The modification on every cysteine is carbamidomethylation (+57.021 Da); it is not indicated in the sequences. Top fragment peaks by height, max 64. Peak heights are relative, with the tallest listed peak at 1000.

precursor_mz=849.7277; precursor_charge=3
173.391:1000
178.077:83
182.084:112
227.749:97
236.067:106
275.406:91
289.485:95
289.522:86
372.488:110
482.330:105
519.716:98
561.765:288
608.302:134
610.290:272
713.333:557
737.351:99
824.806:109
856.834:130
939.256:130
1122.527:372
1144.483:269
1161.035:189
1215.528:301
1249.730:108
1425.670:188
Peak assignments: 561.765 is b10++ | 608.302 is y5 | 610.290 is b11++ | 713.333 is y12++ | 737.351 is y6 | 1122.527 is b10 | 1144.483 is y9 | 1161.035 is y20++ | 1215.528 is y10 | 1425.670 is y12
ID: PENQRPSSPEPIADEYELSTCK
Est. probability: 90%
PTMs: only the fixed ones | Share of listed intensity explained: 52% | Cleavages seen: 7 of 21 | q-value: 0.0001 | From protein: Phosphatidylinositol 3-and 4-kinase (FEAC_20860, A0A0D8FTH5) | Residues: 2-23 | Taxon: Ferrimicrobium acidiphilum

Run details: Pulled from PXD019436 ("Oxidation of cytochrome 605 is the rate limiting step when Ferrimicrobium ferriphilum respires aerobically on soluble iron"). Sample: Ferrimicrobium acidiphilum DSM 19497. The sample: run type: fraction series; strain: DSM 19497; material: cells; fraction: basic reverse phase fraction 04. Proteins were subjected to digestion with trypsin. Which instrument and fragmentation? Orbitrap Fusion and HCD.